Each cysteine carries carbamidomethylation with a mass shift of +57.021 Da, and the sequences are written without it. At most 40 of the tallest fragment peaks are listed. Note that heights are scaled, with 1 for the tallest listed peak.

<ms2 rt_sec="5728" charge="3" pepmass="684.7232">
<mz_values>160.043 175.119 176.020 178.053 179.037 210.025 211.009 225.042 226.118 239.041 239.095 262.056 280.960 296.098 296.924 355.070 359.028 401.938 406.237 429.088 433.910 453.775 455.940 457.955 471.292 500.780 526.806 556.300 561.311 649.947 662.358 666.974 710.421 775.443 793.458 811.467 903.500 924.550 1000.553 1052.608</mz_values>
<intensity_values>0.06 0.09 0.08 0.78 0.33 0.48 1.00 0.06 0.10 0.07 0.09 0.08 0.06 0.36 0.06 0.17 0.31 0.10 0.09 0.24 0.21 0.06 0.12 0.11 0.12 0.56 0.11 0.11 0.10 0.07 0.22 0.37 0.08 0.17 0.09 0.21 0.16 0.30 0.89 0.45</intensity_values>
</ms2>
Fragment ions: y1 175.119; y5 561.311; y6 662.358; y7 775.443; y9 903.500; y10 1000.553; y10^2 500.780; b6 710.421; b7 811.467; b7^2 406.237; b8 924.550; b9 1052.608; b9^2 526.806; y11-17^2 556.300; b7-18 793.458; b8-18^2 453.775; internal QP 226.118
Best candidate: TPLRELTLQPGALTNSGKR
Certainty: 0.99
Elemental formula: C88H154N28O28
Precursor mass error: -0.5 ppm
Intensity explained: 41%
Protein match: Sperm-associated antigen 5 (SPAG5, Q96R06)
Residues: 24-42
Neutral mass: 2051.148 Da
Order taken from the database: T1-L6, G11-A12, N15-K18

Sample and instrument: The study's record names Homo sapiens and Mus musculus. For digestion, trypsin was used. What were the spectra measured on? Q Exactive.